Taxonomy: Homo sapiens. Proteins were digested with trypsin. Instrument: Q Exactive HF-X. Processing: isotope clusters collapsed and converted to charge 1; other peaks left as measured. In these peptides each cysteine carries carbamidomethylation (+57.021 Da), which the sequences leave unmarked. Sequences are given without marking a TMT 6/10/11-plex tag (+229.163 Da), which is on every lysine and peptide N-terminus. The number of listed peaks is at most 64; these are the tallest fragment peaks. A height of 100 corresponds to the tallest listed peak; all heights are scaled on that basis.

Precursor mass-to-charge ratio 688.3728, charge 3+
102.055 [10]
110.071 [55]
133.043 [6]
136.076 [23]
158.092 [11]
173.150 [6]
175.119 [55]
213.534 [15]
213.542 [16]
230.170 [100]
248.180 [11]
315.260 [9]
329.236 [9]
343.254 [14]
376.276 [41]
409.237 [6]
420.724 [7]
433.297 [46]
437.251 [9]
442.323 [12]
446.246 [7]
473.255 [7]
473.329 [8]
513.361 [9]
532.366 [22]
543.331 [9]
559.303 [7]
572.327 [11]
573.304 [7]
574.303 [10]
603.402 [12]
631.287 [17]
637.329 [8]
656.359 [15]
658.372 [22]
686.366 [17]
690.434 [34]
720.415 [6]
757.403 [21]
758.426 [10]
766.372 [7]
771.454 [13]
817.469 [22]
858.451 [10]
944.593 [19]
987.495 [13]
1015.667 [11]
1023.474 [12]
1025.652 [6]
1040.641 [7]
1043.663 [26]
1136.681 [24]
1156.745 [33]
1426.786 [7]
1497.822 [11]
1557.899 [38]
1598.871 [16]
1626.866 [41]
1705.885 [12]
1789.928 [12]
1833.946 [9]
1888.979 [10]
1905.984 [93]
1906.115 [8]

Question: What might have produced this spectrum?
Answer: QGSGVILRQEEAEYVR 0.99

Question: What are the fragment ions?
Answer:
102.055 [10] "imm. E"
110.071 [55] "n/a"
133.043 [6] "n/a"
136.076 [23] "imm. Y"
158.092 [11] "y1-NH3"
173.150 [6] "n/a"
175.119 [55] "y1"
213.534 [15] "n/a"
213.542 [16] "n/a"
230.170 [100] "whole tag"
248.180 [11] "n/a"
315.260 [9] "n/a"
329.236 [9] "n/a"
343.254 [14] "n/a"
376.276 [41] "n/a"
409.237 [6] "n/a"
420.724 [7] "n/a"
433.297 [46] "n/a"
437.251 [9] "y3"
442.323 [12] "n/a"
446.246 [7] "n/a"
473.255 [7] "n/a"
473.329 [8] "n/a"
513.361 [9] "n/a"
532.366 [22] "n/a"
543.331 [9] "n/a"
559.303 [7] "b4"
572.327 [11] "n/a"
573.304 [7] "n/a"
574.303 [10] "n/a"
603.402 [12] "n/a"
631.287 [17] "n/a"
637.329 [8] "y5"
656.359 [15] "n/a"
658.372 [22] "b5"
686.366 [17] "n/a"
690.434 [34] "n/a"
720.415 [6] "n/a"
757.403 [21] "n/a"
758.426 [10] "n/a"
766.372 [7] "y6"
771.454 [13] "b6"
817.469 [22] "n/a"
858.451 [10] "n/a"
944.593 [19] "n/a"
987.495 [13] "n/a"
1015.667 [11] "n/a"
1023.474 [12] "y8"
1025.652 [6] "n/a"
1040.641 [7] "b8"
1043.663 [26] "n/a"
1136.681 [24] "n/a"
1156.745 [33] "n/a"
1426.786 [7] "b11"
1497.822 [11] "b12"
1557.899 [38] "n/a"
1598.871 [16] "a13"
1626.866 [41] "b13"
1705.885 [12] "y15"
1789.928 [12] "b14"
1833.946 [9] "n/a"
1888.979 [10] "b15"
1905.984 [93] "n/a"
1906.115 [8] "n/a"

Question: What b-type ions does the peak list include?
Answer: b4, b5, b6, b8, b11, b12, b13, b14 and b15.